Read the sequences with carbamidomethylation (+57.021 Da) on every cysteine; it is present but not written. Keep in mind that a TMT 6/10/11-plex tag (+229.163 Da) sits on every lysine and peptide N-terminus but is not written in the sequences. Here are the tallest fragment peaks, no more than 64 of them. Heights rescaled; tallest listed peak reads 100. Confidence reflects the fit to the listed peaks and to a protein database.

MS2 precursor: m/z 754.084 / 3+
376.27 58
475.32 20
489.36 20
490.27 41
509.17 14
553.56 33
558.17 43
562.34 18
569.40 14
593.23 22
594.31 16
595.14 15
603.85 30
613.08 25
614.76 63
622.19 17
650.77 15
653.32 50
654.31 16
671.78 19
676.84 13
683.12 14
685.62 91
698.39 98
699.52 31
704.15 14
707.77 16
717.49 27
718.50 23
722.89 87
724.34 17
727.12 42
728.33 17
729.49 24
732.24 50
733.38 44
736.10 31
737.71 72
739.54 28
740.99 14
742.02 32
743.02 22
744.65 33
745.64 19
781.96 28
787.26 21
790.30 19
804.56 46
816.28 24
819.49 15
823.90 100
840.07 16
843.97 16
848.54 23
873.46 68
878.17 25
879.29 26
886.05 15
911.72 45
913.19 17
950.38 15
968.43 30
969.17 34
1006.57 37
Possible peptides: {"QAGIVPNTITYGYYNK": "99%"}
Share of listed intensity explained: 33%
Cleavages seen: 9 of 15
Taxon: Homo sapiens
Precursor neutral mass: 2259.230 Da
Fragment matches: y1 +K (376.27); y2 +N (490.27); y3 +Y (653.32); y4 +Y (816.28); y5 +G (873.46); y7^2+ +TY (569.40); y9^2+ +TI (676.84); y11^2+ +PN (781.96); b5 (698.39); b9^2+ (562.34); b10^2+ +T (613.08); b12^2+ +YG (722.89); b13^2+ +Y (804.56); b14^2+ +Y (886.05); b10-18^2+ (603.85); y3 M+1 (654.31); b5 M+1 (699.52)

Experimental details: Species: Homo sapiens. Experimental condition: run type: fraction series; material: hiPSC-derived pancreatic endocrine cells and adult pancreatic islets (mixed in TMT pool); extract: basic pH reversed-phase peptide fraction. The peptides result from digestion with trypsin. The instrument in this experiment was Orbitrap Fusion; ions were fragmented by CID. Low-resolution MS/MS; allow 0.5 m/z on fragment masses.